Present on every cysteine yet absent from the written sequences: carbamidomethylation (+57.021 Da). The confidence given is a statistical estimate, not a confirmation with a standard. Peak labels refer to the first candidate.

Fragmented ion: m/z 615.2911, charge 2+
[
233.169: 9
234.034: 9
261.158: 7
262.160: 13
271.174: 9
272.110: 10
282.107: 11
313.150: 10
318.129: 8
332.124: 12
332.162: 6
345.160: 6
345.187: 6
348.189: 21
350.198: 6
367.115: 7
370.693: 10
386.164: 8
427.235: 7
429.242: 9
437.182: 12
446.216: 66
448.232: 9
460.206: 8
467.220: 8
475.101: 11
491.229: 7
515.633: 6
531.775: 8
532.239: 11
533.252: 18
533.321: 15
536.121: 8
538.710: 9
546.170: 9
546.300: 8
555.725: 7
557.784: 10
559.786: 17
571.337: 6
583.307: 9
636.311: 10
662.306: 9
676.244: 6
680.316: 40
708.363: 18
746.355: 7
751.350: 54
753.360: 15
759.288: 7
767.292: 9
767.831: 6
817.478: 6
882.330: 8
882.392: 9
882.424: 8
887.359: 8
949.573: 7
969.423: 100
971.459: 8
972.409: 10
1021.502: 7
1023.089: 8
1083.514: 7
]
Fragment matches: 446.216 y4, 533.252 y5, 680.316 y6, 751.350 y7, 882.392 y8, 969.423 y9, 261.158 b2, 348.189 b3, 662.306 y6-H2O, 332.162 ISM internal, 437.182 SMAF internal
Candidates: {"FISMAFSPDSK": "confident, 99%"}
Calculated monoisotopic mass: 1228.5798 Da; Precursor mass error: -9.9 ppm; Cleavages seen: 6 of 10; Neutral mass: 1228.568 Da

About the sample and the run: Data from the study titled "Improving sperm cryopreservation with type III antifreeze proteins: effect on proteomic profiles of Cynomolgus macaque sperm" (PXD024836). Sample details: organism: Macaca fascicularis; material: sperm. Digestion enzyme: trypsin. MS instrument: timsTOF Pro.